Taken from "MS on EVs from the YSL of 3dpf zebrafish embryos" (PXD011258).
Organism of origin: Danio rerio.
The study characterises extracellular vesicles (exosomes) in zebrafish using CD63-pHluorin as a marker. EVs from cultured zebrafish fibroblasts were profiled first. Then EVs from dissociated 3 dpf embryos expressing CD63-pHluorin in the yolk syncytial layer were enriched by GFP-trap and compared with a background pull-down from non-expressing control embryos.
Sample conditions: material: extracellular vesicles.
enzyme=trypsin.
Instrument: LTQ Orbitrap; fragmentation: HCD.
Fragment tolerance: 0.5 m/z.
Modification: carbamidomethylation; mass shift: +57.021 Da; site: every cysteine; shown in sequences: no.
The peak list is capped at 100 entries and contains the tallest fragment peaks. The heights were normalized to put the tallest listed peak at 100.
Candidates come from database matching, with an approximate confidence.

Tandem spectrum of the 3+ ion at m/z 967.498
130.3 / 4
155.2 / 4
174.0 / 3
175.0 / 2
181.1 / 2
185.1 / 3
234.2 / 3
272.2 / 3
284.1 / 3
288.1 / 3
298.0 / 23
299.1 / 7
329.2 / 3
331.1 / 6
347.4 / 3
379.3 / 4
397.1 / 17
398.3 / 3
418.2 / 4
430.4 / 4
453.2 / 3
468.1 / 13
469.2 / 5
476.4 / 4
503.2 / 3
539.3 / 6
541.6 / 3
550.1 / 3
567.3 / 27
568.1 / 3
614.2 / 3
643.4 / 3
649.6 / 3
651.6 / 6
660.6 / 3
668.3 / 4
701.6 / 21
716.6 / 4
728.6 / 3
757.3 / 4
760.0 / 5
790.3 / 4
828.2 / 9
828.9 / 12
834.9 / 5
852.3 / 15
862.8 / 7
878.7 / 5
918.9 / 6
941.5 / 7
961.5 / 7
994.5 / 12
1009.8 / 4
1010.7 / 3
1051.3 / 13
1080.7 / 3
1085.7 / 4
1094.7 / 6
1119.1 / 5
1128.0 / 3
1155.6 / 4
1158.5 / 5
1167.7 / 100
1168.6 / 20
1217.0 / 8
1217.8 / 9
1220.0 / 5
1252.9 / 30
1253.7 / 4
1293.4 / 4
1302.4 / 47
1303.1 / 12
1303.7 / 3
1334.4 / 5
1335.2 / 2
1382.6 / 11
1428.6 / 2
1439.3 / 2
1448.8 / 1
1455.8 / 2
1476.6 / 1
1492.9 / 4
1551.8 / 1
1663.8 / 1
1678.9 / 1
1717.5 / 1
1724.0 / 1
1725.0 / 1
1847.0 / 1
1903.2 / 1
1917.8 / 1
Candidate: HCVAVPTCPAELLRPIHETATEAISK [very likely, 90%]
Modifications: only the fixed ones
Elemental formula: C125H206N36O39S2
Bonds covered: 11 of 25
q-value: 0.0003
Assignments:
y2: 234.2
b5++: 284.1
b2: 298.0
y3-H2O: 329.2
y3: 347.4
b3: 397.1
b3 13C: 398.3
y4: 418.2
b4: 468.1
b4 13C: 469.2
b5: 567.3
b5 13C: 568.1
b12++: 668.3
b22+++: 828.9
b23+++: 852.3
a9: 994.5
y20++: 1119.1
y21++: 1167.7
y22++: 1217.0
y23++: 1252.9
y24++: 1302.4
b24++: 1334.4
y25++: 1382.6
y15: 1678.9